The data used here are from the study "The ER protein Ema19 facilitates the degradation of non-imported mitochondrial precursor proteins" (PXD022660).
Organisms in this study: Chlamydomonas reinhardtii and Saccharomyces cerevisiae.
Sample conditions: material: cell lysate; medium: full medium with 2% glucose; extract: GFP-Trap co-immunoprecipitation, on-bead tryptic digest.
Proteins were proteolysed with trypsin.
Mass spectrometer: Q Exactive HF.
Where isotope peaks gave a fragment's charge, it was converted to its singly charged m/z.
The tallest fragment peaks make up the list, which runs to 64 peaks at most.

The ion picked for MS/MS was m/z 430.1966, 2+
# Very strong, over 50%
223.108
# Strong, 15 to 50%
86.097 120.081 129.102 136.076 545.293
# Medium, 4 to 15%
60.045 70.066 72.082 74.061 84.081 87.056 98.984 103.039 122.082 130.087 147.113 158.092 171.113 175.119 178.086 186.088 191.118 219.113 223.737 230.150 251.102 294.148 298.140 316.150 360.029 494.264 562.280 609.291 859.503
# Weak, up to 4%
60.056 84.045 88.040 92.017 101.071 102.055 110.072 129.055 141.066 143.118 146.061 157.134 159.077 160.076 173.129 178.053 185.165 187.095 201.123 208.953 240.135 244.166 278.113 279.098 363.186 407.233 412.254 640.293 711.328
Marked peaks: 147.113 is y(1) | 294.148 is y(2) | 407.233 is y(3) | 494.264 is y(4) | 609.291 is y(5) | 251.102 is b(2) | 129.102 is y(1)-18 | 130.087 is y(1)-17 | 230.150 is y(2)-64 | 545.293 is y(5)-64 | 60.045 is a(1) | 223.108 is a(2) | 173.129 is SI-28 internal | 201.123 is SI internal | 279.098 is YD internal | 298.140 is DSI-18 internal | 316.150 is DSI internal | 84.081 is imm. K-17 | 86.097 is imm. L/I | 88.040 is imm. D | 136.076 is imm. Y
Proposed peptide: SYDSIM(ox)K
Match probability: 99%
Mods: oxidation on M6
Calculated monoisotopic mass: 858.3793 Da
Backbone bonds with an ion: 5 of 6
Stretches of unproven order: S1-Y2